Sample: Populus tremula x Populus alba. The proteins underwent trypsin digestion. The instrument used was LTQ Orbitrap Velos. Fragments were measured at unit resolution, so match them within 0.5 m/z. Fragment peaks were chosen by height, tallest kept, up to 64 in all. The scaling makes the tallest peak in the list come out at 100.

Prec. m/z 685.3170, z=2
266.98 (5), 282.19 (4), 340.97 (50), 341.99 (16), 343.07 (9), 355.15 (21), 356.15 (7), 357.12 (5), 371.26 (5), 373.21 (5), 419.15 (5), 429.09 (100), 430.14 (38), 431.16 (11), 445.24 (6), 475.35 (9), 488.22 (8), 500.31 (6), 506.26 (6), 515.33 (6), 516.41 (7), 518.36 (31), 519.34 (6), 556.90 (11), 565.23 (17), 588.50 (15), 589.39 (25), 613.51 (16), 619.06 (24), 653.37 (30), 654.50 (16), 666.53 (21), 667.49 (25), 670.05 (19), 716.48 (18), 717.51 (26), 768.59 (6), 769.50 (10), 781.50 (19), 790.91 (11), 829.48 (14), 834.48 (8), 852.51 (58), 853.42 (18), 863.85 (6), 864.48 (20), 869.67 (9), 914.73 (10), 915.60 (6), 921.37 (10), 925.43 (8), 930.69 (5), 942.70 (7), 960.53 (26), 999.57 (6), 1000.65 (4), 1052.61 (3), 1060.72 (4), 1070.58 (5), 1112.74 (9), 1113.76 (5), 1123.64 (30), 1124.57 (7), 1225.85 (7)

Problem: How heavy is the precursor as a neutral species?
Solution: Evaluating 2 × (m/z − 1.00728) gives 1368.619 Da.

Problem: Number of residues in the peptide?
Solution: The peptide has 13 residues.

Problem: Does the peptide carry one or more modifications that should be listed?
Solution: No, none to report.

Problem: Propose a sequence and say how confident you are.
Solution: EVAAFAQFGSDLD [0.99]

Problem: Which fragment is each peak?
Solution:
b3-18 282.19
b4 371.26
y5-18 488.22
b5-18 500.31
y5 506.26
b5 518.36
b5+i 519.34
b6 589.39
y6 653.37
y6+i 654.50
b7 717.51
y7 781.50
y8-18 834.48
y8 852.51
y8+i 853.42
b8 864.48
y9 999.57
y9+i 1000.65
y10-18 1052.61
y10 1070.58
b11 1123.64

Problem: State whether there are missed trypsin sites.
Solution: No, none.

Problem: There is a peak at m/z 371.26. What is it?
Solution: The peak at m/z 371.26 is the ion b4, which here means the first 4 residues (EVAA), charge 1+.

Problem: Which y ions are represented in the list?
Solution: y5, y6, y7, y8, y9 and y10.

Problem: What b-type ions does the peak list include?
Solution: b4, b5, b6, b7, b8 and b11.